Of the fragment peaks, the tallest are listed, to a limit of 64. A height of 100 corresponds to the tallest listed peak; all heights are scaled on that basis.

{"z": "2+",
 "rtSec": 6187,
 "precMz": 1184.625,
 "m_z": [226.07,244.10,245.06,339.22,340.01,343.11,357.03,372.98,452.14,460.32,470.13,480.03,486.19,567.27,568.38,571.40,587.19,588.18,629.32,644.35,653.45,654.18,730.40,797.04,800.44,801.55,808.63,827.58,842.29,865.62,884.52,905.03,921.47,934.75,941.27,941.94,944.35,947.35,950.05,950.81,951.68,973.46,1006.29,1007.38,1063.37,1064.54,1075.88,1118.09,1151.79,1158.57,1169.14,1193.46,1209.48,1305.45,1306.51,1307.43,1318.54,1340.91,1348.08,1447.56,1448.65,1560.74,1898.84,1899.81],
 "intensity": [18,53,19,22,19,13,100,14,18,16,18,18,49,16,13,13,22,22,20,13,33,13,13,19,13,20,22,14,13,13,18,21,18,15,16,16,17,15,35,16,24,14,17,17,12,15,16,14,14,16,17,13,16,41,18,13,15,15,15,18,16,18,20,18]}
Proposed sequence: DQLLPQILENEQFNVTPLEK 99%
Modified residues: none
Molecular formula: C106H170N26O35
Calculated monoisotopic mass: 2367.2322 Da
Bond coverage: 11 of 19
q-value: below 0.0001
Species: Filifactor alocis
What each peak is:
b3	357.03
b2	244.10
y4	486.19
y16 2+	950.05
y5	587.19
y16	1898.84
b8	921.47
y12	1447.56
y16 M+1	1899.81
b2-H2O	226.07
b4	470.13
y13	1560.74
b4-H2O	452.14
b5	567.27
y12 M+1	1448.65
y11	1318.54
y8	947.35
y19-H2O 2+	1118.09
y7	800.44

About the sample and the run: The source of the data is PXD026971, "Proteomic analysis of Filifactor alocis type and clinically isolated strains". The sample analysed here came from Filifactor alocis. Recorded for this sample: material: cells; medium: fastidious anaerobe agar; time: 3 days; extract: tryptic digest (PreOmics iST). Digestion was done with trypsin. These are HCD spectra acquired on Orbitrap Fusion. MS2 resolution: low (0.5 m/z tolerance).